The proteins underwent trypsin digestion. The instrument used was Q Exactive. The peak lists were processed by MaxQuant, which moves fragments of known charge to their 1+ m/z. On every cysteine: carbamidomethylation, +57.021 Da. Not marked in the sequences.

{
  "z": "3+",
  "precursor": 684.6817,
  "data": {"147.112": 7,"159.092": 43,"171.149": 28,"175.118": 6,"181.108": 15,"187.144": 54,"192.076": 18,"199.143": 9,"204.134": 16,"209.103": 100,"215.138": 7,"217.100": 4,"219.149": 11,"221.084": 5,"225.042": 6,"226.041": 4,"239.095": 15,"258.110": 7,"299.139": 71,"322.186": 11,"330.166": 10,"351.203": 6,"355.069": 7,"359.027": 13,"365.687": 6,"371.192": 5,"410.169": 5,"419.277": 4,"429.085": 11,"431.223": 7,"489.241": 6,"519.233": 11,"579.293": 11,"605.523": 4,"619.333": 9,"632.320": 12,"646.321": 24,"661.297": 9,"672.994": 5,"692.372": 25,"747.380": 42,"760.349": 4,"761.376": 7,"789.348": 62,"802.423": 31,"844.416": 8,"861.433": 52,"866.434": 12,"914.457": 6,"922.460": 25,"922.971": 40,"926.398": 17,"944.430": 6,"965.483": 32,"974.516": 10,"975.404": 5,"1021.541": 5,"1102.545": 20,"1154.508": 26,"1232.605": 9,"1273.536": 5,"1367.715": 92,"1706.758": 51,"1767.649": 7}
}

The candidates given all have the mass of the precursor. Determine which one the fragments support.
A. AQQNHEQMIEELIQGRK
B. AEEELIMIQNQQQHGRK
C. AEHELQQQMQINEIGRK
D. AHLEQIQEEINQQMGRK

D = AHLEQIQEEINQQMGRK. Count the b and y ions that match: 1 for A, 2 for B, 1 for C and 12 for D.

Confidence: 0.99
Identified fragments: y1 = 147.112, y5 = 619.333, y6 = 747.380, y7 = 861.433, y7^2 = 431.223, y8 = 974.516, y10 = 1232.605, y15^2 = 922.460, b2 = 209.103, b3 = 322.186, b5 = 579.293, b6 = 692.372, y6-17^2 = 365.687, y7-17 = 844.416, b7-18 = 802.423, a2 = 181.108, LEQ internal = 371.192